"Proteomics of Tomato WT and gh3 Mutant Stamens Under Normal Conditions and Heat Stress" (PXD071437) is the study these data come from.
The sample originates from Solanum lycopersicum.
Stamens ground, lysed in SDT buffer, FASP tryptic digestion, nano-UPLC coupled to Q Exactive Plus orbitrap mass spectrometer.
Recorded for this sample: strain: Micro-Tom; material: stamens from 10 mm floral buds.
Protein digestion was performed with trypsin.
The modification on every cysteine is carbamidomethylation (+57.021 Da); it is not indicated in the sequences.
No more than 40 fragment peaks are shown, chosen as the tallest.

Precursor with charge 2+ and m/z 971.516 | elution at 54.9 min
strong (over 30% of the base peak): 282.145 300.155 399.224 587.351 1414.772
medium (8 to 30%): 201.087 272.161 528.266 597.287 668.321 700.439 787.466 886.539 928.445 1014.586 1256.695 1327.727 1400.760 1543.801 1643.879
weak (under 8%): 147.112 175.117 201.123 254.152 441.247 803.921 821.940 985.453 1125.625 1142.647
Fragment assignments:
ion	m/z
y1	147.112
b2	201.087
int(TV)	201.123
a3	272.161
b3-H2O	282.145
b3	300.155
b4	399.224
int(PTNK)	441.247
b5	528.266
y5	587.351
b6-H2O	597.287
b7-H2O	668.321
y6	700.439
y7	787.466
y16(2+)	821.940
y8	886.539
b9	928.445
b10	985.453
y10	1014.586
y11-NH3	1125.625
y11	1142.647
y12	1256.695
y13	1327.727
y14	1414.772
y15	1543.801
Putative peptide: [Acetyl]-GTVVESANQGAVSLPTNKK
Confidence: 0.99
Also possible: n/a
Chemical formula: C82H140N24O30
Intensity explained: 93%
Bonds covered: 14 of 18
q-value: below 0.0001
Protein: UMP-CMP kinase (LOC101243930, A0A3Q7EJ92)
Species: Solanum lycopersicum
Measured neutral mass: 1941.017 Da
Stretches of unproven order: G1-T2, P15-K18